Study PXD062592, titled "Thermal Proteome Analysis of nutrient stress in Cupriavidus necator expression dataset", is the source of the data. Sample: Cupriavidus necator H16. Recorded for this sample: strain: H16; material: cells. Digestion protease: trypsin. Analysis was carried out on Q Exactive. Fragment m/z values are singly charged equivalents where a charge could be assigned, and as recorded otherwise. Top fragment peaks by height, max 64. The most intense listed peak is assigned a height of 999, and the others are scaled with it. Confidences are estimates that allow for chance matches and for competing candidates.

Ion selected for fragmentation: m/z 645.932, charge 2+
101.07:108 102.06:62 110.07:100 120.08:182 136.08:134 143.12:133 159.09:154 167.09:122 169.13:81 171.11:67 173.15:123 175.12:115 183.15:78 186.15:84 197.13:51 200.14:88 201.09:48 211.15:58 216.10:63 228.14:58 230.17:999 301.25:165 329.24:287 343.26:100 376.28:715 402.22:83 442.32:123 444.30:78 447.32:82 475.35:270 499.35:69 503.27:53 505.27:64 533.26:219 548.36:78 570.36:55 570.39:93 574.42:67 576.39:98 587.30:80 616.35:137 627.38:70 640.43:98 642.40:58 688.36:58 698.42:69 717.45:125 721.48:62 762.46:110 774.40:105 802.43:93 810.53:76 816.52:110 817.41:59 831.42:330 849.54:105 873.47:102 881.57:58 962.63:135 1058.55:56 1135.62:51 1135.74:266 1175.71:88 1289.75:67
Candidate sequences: {"[TMT6plex]-VIGAFVVK[TMT6plex]": "secure"}
Formula: C57[13C]8H109N11[15N]2O13 | Matched intensity: 43% | Organism: Cupriavidus necator | Neutral mass: 1289.849 Da | Specificity: one end was not made by the enzyme | Order not fixed by the main ion series: none
Fragment annotation:
101.07 108 n/a
102.06 62 n/a
110.07 100 n/a
120.08 182 Imm-F
136.08 134 n/a
143.12 133 n/a
159.09 154 n/a
167.09 122 n/a
169.13 81 n/a
171.11 67 n/a
173.15 123 n/a
175.12 115 n/a
183.15 78 n/a
186.15 84 n/a
197.13 51 n/a
200.14 88 n/a
201.09 48 n/a
211.15 58 n/a
216.10 63 n/a
228.14 58 n/a
230.17 999 tag ion
301.25 165 a1
329.24 287 b1
343.26 100 n/a
376.28 715 y1
402.22 83 n/a
442.32 123 b2
444.30 78 n/a
447.32 82 n/a
475.35 270 y2
499.35 69 b3
503.27 53 n/a
505.27 64 n/a
533.26 219 n/a
548.36 78 n/a
570.36 55 n/a
570.39 93 b4
574.42 67 y3
576.39 98 n/a
587.30 80 n/a
616.35 137 n/a
627.38 70 n/a
640.43 98 n/a
642.40 58 n/a
688.36 58 n/a
698.42 69 n/a
717.45 125 b5
721.48 62 y4
762.46 110 n/a
774.40 105 n/a
802.43 93 n/a
810.53 76 n/a
816.52 110 b6
817.41 59 n/a
831.42 330 n/a
849.54 105 y6
873.47 102 n/a
881.57 58 n/a
962.63 135 y7
1058.55 56 n/a
1135.62 51 n/a
1135.74 266 n/a
1175.71 88 n/a
1289.75 67 n/a